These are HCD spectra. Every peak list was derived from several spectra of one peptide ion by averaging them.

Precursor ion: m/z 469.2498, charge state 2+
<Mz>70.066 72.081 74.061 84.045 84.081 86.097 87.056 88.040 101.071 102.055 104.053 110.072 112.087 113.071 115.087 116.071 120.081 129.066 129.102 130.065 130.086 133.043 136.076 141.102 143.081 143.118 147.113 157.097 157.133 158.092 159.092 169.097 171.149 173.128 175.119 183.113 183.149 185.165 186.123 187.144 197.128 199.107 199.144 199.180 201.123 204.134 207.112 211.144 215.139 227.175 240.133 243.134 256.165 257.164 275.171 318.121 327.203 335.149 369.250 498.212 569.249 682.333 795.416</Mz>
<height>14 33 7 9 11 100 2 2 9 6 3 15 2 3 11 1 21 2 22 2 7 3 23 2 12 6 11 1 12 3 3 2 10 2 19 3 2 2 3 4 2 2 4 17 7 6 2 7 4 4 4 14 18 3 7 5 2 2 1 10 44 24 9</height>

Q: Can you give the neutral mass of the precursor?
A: Take the m/z, subtract 1.00728, multiply what remains by 2, and you get 936.485 Da.

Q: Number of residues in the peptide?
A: It has 8 residues.

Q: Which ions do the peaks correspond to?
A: {"175.119": "y1 +R", "335.149": "y2 +C[Carbamidomethyl]", "498.212": "y3 +Y", "569.249": "y4 +A", "682.333": "y5 +I", "795.416": "y6 +L", "143.081": "b2 +AA", "256.165": "b3 +L", "369.250": "b4 +I", "158.092": "y1-NH3", "318.121": "y2-NH3", "115.087": "a2", "199.180": "internal LI-CO", "227.175": "internal LI", "86.097": "imm. L/I", "112.087": "imm. R-NH3", "133.043": "imm. C(cam)", "136.076": "imm. Y"}

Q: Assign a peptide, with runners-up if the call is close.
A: AALIAYC[Carbamidomethyl]R
Match probability: 0.99

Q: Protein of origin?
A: tRNA threonylcarbamoyladenosine dehydratase (tcdA, Q46927), residues 136 to 143.